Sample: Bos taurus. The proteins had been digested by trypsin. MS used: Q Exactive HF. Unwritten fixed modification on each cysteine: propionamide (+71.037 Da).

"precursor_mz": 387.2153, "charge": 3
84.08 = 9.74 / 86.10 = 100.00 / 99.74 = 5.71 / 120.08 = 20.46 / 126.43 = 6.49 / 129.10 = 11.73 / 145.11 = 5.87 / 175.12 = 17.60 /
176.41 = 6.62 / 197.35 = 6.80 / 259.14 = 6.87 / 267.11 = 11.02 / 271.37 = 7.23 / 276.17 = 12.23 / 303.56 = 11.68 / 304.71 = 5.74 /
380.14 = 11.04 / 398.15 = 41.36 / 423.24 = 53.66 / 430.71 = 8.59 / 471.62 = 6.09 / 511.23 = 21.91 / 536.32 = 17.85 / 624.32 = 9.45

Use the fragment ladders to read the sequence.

The precursor appears at m/z 387.2153 with charge 3+; its neutral mass is 1158.624 Da.

Starting from water plus a proton (19.018), the y series reads from the C-terminus:
y1 175.12: +156.10 = R
y2 276.17: +101.05 = T
y3 423.24: +147.07 = F
y4 536.32: +113.08 = L/I
Difference between MH+ and the last y ion: 623.31 = an unassigned stretch

b series, N-terminal end first, starting from the mass of a proton (1.007):
b2 267.11: +266.10 = a gap (could be E + H, in either order)
b3 398.15: +131.04 = M
b4 511.23: +113.08 = L/I
b5 624.32: +113.09 = L/I

The steps fix {266.10}MLLLFTR, where a mass stands for residues that they leave open. Mass does not tell L from I, so L stands for either.

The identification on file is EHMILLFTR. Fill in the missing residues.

- EH: calculated 266.102, observed 266.10
Its calculated mass is 1158.622 Da, and the precursor gives 1158.624.

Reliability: confident
Ions assigned: 175.12: y1, 276.17: y2, 423.24: y3, 536.32: y4, 267.11: b2, 398.15: b3, 511.23: b4, 624.32: b5, 259.14: y2-NH3, 380.14: b3-H2O, 86.10: immonium L/I, 120.08: immonium F